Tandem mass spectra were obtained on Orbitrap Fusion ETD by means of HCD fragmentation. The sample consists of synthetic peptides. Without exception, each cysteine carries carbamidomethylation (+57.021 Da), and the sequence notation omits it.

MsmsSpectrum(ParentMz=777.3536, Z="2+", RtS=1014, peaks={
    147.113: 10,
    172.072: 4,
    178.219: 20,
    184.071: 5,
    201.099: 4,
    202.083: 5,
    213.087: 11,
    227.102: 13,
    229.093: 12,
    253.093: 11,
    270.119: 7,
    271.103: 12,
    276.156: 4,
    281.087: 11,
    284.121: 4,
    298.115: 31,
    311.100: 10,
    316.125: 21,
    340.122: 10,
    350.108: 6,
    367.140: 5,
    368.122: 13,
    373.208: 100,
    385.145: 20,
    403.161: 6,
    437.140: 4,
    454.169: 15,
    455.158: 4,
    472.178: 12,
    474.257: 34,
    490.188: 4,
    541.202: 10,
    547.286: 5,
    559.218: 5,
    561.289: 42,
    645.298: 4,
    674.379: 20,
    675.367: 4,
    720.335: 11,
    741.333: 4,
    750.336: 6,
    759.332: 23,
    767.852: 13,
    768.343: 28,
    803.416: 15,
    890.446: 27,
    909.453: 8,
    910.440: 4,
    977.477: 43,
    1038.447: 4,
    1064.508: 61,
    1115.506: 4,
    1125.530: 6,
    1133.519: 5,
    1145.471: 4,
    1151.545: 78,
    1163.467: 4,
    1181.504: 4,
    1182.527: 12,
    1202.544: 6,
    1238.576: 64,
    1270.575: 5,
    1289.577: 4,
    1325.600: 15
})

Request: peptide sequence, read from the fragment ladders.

Precursor m/z 777.3536 at 2+ works out to 1552.693 Da neutral mass.

y series, C-terminal residue first, counted from water plus a proton (19.018):
y1 147.113: +128.095 = K
y2 276.156: +129.043 = E
y3 373.208: +97.052 = P
y4 474.257: +101.049 = T
y5 561.289: +87.032 = S
y6 674.379: +113.090 = L/I
y7 803.416: +129.037 = E
y8 890.446: +87.030 = S
y9 977.477: +87.031 = S
y10 1064.508: +87.031 = S
y11 1151.545: +87.037 = S
y12 1238.576: +87.031 = S
y13 1325.600: +87.024 = S
From the final y ion to the whole peptide (MH+): 228.10 = a gap that fits D + L/I, or E + V, or M + P, or N + N (order open)

b ladder as read from the N-terminus, with a proton (1.007) as the base:
b ion 172.072: +171.065 = a gap that fits G + N (order open)
b ion 229.093: +57.021 = G
b ion 316.125: +87.032 = S
b ion 403.161: +87.036 = S
b ion 490.188: +87.027 = S
b ion 1181.504: +691.316 = an open gap
Gap from the last b ion to MH+ - H2O: 354.19 = an open gap

These singly charged ions give only part of the sequence: [gap 171.065]GSSSSSSELSTPEK. Leu and Ile weigh the same, so both are written L.

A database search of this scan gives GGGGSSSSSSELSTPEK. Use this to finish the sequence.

Gap 171.065 -> GGG (171.064)
Total: 1552.685 Da calculated, 1552.693 Da from the precursor.

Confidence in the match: high
Fragment ions:
147.113,y1
172.072,b3
184.071,internal GGS-H2O
201.099,a4
202.083,internal GGS
227.102,internal PE
229.093,b4
276.156,y2
298.115,b5-H2O
316.125,b5
373.208,y3
385.145,b6-H2O
403.161,b6
472.178,b7-H2O
474.257,y4
490.188,b7
559.218,b8-H2O
561.289,y5
674.379,y6
720.335,y15++
768.343,p-H2O++
803.416,y7
890.446,y8
977.477,y9
1064.508,y10
1133.519,y11-H2O
1151.545,y11
1163.467,b14-H2O
1181.504,b14
1238.576,y12
1325.600,y13